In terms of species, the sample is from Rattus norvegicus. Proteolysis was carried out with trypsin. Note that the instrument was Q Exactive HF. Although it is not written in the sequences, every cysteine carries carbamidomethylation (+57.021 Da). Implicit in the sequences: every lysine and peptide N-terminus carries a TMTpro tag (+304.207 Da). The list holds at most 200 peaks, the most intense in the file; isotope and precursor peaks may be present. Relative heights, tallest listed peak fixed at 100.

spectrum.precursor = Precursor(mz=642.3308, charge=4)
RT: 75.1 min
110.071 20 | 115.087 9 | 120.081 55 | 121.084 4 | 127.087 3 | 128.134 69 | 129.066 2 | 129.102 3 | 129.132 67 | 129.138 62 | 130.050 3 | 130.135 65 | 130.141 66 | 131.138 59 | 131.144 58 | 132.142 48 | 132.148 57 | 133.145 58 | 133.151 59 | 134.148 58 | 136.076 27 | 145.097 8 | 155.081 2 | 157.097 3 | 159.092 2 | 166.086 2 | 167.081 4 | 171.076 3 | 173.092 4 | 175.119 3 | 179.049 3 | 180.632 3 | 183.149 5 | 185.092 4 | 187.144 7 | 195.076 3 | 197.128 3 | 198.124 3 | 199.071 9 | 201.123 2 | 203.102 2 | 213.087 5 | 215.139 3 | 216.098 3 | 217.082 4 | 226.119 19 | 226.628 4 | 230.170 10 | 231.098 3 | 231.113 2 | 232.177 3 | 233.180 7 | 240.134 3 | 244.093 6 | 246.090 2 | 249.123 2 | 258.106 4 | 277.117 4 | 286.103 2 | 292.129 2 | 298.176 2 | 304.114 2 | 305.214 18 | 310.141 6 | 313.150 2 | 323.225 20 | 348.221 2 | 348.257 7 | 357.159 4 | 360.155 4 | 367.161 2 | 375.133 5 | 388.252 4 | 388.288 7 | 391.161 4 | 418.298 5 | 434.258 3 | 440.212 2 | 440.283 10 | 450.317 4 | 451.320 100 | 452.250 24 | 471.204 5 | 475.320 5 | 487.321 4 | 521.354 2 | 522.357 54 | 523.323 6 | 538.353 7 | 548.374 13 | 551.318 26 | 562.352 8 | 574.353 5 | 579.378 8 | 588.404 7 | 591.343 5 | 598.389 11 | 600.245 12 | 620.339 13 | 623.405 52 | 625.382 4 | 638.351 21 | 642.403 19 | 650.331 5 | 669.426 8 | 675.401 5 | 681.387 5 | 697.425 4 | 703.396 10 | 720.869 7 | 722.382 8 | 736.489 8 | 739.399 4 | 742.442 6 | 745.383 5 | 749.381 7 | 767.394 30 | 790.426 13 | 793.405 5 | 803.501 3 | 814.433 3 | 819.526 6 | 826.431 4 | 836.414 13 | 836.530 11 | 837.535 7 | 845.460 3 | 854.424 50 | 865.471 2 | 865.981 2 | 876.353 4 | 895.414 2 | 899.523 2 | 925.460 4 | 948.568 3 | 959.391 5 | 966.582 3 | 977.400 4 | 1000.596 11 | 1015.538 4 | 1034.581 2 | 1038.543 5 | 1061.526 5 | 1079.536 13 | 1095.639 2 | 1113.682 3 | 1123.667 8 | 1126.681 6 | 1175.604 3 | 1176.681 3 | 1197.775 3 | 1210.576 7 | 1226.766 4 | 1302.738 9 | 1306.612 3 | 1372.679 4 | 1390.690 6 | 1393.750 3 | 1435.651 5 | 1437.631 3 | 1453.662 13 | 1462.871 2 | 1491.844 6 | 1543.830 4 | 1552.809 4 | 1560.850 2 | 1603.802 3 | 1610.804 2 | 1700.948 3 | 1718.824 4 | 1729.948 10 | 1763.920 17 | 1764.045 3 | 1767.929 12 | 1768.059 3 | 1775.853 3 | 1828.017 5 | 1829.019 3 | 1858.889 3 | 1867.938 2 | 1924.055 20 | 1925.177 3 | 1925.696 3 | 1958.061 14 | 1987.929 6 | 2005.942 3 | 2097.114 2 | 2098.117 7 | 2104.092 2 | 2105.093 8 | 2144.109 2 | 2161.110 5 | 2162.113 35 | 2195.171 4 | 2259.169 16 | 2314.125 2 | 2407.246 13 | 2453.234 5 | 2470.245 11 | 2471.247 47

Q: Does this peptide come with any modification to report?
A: Yes, oxidation on M1.

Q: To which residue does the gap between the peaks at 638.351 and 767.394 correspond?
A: The match is glutamate (E): gap 129.043, residue mass 129.043.

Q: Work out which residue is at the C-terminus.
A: Residue: lysine (K).

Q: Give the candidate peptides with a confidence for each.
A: M[Oxidation]VSESPQMNEFETLTAK - confident, 99%

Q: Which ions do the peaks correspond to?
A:
  120.081 immonium F
  121.084 immonium F+i
  128.134 reporter ion
  129.132 reporter ion
  129.138 reporter ion
  130.135 reporter ion
  130.141 reporter ion
  131.138 reporter ion
  131.144 reporter ion
  132.142 reporter ion
  132.148 reporter ion
  133.145 reporter ion
  133.151 reporter ion
  134.148 reporter ion
  145.097 internal TA-CO
  155.081 internal TA-H2O
  157.097 internal SP-CO
  167.081 internal SP-H2O
  173.092 internal TA
  185.092 internal SP
  187.144 internal TL-CO
  197.128 internal TL-H2O
  198.124 internal PQ-CO
  199.071 internal SE-H2O
  203.102 internal ET-CO
  213.087 internal ET-H2O
  215.139 internal TL
  216.098 internal NE-CO
  217.082 internal SE
  226.119 internal PQ
  231.098 internal ET
  244.093 internal NE
  246.090 internal MN
  249.123 internal EF-CO
  277.117 internal EF
  286.103 internal SES-H2O
  304.114 internal SES
  305.214 whole tag
  313.150 internal SPQ
  357.159 internal PQM
  375.133 internal MNE
  391.161 internal NEF
  451.320 y(1)
  452.250 b(1)
  471.204 internal PQMN
  487.321 b(2)-CH4SO
  522.357 y(2)
  523.323 a(2)
  551.318 b(2)
  574.353 b(3)-CH4SO
  600.245 internal PQMNE
  620.339 b(3)-H2O
  623.405 y(3)
  638.351 b(3)
  703.396 b(4)-CH4SO
  736.489 y(4)
  739.399 a(4)
  749.381 b(4)-H2O
  767.394 b(4)
  790.426 b(5)-CH4SO
  819.526 y(5)-H2O
  826.431 a(5)
  836.414 b(5)-H2O
  854.424 b(5)
  948.568 y(6)-H2O
  966.582 y(6)
  1015.538 b(7)-CH4SO
  1061.526 b(7)-H2O
  1079.536 b(7)
  1095.639 y(7)-H2O
  1210.576 b(8)
  1306.612 b(9)-H2O
  1435.651 b(10)-H2O
  1453.662 b(10)

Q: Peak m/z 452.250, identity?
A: m/z: 452.250 | Ion: b(1) | Description: the first residue (M), charge 1+

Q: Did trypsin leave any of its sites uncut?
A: None present.

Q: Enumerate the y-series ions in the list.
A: y1, y2, y3, y4 and y6.

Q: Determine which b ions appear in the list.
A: b1, b2, b3, b4, b5, b7, b8 and b10.